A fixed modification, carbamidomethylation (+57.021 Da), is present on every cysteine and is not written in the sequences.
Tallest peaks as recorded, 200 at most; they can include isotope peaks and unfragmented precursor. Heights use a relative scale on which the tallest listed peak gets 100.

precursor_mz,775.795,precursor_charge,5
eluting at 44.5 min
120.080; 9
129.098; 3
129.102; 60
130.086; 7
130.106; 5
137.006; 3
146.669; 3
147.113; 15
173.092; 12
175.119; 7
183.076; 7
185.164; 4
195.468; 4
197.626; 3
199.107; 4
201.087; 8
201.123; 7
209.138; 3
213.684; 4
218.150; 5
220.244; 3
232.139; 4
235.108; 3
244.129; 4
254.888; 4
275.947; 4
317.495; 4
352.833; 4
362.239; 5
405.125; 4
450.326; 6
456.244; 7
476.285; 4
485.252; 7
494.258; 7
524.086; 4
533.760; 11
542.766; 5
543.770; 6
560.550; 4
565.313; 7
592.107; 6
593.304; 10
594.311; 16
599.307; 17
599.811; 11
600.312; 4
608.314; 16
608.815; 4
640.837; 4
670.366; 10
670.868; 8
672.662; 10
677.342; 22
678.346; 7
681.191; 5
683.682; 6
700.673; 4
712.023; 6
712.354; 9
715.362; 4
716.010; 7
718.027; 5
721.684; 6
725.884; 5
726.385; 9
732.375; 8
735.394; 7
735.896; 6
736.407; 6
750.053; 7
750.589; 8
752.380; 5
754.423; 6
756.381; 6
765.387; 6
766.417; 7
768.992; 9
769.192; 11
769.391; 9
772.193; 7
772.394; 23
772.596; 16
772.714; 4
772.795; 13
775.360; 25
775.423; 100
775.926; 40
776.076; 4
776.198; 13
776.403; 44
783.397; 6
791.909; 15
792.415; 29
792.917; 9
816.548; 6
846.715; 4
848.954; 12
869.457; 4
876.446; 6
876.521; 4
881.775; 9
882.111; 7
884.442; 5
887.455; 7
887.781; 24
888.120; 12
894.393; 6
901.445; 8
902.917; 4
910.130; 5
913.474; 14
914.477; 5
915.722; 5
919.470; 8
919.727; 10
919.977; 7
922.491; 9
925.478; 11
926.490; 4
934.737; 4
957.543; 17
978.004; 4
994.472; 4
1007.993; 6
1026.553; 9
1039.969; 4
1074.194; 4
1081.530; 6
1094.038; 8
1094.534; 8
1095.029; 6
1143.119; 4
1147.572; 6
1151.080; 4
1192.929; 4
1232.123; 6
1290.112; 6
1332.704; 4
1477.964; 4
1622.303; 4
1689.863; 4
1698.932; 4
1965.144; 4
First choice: EASDKEKAKDLPTFKDNDFLNEGQKLHVGEESKK - 0.90
Modifications: none
Elemental formula: C168H268N46O59
Matched intensity: 33%
Backbone bonds with an ion: 12 of 33
Source protein: Phosphatidylinositol 5-phosphate 4-kinase type-2 beta (PIP4K2B, P78356)
Position in protein: 225-258
Taxon: Homo sapiens
Residues the ladder does not order: E1-A2, S3-K9, D10-L11, P12-F14, D16-L20, N21-E22, G23-K25, H27-V28, G29-E31, S32-K33
Marked peaks:
mz,ion
120.080,F immonium
129.102,y1-H2O
130.086,y1-NH3
130.106,y1-H2O isotope
147.113,y1
173.092,a2
183.076,b2-H2O
201.087,b2
362.239,y3
485.252,b9-H2O++
494.258,b9++
542.766,b10-H2O++
599.307,b11-H2O++
599.811,b11-H2O++ isotope
600.312,b11-H2O++ 2nd isotope
608.314,b11++
608.815,b11++ isotope
670.366,y12++
670.868,y12++ isotope
677.342,y6
678.346,y6 isotope
725.884,y13-H2O++
726.385,y13-NH3++
772.193,precursor-H2O^5
772.394,y20+++
783.397,y14-NH3++
791.909,y14++
792.415,y14++ isotope
792.917,y14++ 2nd isotope
887.455,y23+++
913.474,y8
914.477,y8 isotope
1007.993,b18-H2O++
1026.553,y9
1081.530,b19-H2O++
1094.038,y19++
1094.534,y19++ isotope
1095.029,y19++ 2nd isotope

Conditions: In terms of species, the sample is from Homo sapiens. The sample: clinical group: histologically normal; time: fetal; material: ovary; extract: basic reversed-phase peptide fractionation; method: basic reversed-phase fractionation, LTQ Orbitrap Elite; fraction: 06. Enzyme: trypsin. Fragmentation: HCD.